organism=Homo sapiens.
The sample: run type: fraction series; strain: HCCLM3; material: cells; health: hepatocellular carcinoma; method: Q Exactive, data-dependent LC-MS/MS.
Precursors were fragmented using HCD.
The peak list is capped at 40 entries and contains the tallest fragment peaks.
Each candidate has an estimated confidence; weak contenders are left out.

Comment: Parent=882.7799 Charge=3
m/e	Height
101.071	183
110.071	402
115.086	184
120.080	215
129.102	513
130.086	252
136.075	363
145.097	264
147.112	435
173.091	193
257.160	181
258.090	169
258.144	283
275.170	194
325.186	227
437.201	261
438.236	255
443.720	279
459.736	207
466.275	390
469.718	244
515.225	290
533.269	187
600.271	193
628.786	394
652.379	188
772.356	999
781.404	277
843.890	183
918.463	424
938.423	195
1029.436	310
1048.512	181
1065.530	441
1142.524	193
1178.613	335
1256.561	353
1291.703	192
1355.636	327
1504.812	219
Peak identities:
101.07	imm. Q
110.07	imm. H
120.08	imm. F
129.10	y1-18
130.09	y1-17
136.08	imm. Y
145.10	a2
147.11	y1
173.09	b2
257.16	y2-18
258.09	internal-PC[Carbamidomethyl]
258.14	y2-17
275.17	y2
438.24	y3
459.74	y7^2
515.23	b9^2
533.27	y8^2
600.27	b11^2
628.79	b12^2
772.36	b7
781.40	y6
918.46	y7
1029.44	b9
1048.51	b19^2
1065.53	y8
1142.52	b10
1178.61	y9
1256.56	b12
1291.70	y10
1355.64	b13
1504.81	y13
Proposed sequence: TADDRVNPC[Carbamidomethyl]IGGVILFHETLYQK
Estimated probability: 99%
Also possible: none found
Modified residues: carbamidomethylation on C9
Matched intensity: 81%
Protein's organism: Homo sapiens
Observed mass: 2645.318 Da